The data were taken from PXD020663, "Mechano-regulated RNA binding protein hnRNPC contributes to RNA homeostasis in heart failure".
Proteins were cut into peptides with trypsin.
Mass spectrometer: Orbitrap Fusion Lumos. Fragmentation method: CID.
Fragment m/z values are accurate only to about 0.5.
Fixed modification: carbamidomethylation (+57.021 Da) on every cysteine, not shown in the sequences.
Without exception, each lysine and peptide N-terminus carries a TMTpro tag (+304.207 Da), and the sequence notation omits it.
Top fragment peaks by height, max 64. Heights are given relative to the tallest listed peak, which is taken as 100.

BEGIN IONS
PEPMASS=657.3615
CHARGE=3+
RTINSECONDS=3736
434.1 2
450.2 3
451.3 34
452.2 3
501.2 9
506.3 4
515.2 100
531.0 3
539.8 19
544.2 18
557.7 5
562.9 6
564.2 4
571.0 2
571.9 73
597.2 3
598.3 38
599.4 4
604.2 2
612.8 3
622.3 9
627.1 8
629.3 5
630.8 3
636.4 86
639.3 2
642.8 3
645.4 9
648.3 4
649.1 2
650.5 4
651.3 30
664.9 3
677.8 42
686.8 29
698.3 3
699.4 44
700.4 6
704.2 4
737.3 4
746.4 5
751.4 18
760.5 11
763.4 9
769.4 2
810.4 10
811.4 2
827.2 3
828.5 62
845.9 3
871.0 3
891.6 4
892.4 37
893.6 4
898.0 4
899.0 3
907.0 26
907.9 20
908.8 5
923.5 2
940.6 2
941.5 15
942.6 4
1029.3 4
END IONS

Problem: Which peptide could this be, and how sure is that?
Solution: EESLEHLETFK
Posterior probability: 0.99
Not ruled out: none in contention

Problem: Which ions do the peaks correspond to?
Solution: 451.3 y1; 598.3 y2; 699.4 y3; 828.5 y4; 941.5 y5; 539.8 y6++; 434.1 b1; 763.4 b4; 892.4 b5; 515.2 b6++; 571.9 b7++; 636.4 b8++; 686.8 b9++; 760.5 b10++; 810.4 y4-H2O; 677.8 b9-H2O++; 751.4 b10-H2O++; 622.3 a3; 651.3 p-H2O+++; 452.2 y1 isotope; 599.4 y2 isotope; 700.4 y3 isotope; 942.6 y5 isotope

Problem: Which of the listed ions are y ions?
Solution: y1, y2, y3, y4, y5 and y6.

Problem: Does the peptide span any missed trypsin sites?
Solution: No site was missed.

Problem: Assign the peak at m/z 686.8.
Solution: Ion: b9++. m/z: 686.8. Corresponds to the first 9 residues (EESLEHLET), charge 2+.